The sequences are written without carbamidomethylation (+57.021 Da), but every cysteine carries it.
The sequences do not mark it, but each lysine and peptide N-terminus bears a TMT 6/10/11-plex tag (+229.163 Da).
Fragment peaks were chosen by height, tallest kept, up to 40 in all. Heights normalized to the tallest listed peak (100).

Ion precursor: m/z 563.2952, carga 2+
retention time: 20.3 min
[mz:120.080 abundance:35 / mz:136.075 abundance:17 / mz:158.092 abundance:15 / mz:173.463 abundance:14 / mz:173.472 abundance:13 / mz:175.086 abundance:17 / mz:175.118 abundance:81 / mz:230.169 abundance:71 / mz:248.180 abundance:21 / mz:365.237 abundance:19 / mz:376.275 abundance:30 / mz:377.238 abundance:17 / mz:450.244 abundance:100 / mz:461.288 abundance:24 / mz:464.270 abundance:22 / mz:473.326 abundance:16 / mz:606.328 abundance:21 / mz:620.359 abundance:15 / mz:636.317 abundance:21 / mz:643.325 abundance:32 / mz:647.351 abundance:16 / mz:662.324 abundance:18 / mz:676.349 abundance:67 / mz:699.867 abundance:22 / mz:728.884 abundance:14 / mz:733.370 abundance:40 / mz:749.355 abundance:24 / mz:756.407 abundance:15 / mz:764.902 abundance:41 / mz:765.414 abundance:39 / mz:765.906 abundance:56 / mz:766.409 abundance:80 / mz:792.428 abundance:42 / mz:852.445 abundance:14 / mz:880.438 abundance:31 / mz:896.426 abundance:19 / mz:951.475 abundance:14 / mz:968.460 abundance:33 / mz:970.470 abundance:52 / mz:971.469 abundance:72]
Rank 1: FSPDGFAR
Chance of being right: 99%
Molecular formula: C49[13C]4H77N12[15N]O14
Precursor error: -5.2 ppm
Cleavages seen: 6 of 7
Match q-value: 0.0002
Taxon: Chaetomium thermophilum
Order taken from the database: P3-D4
Annotated peaks:
- imm(F), 120.08
- y1-NH3, 158.09
- y1, 175.12
- whole tag, 230.17
- b1, 377.24
- y4, 450.24
- b2, 464.27
- y6, 662.32
- b4, 676.35
- b5, 733.37
- y7, 749.36
- a6, 852.45
- b6, 880.44
- b7, 951.48

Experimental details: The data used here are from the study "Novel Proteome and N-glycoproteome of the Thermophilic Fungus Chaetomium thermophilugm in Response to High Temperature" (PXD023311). Organism: Thermochaetoides thermophila. Recorded for this sample: strain: CGMCC 3.17990; material: mycelium; medium: CCM medium; time: 3 days growth; temperature: 30, 50 and 55 °C mixed in one TMT set; fraction: 10. Proteolytic enzyme: trypsin. Instrument used: Q Exactive Plus. Fragmentation used: HCD.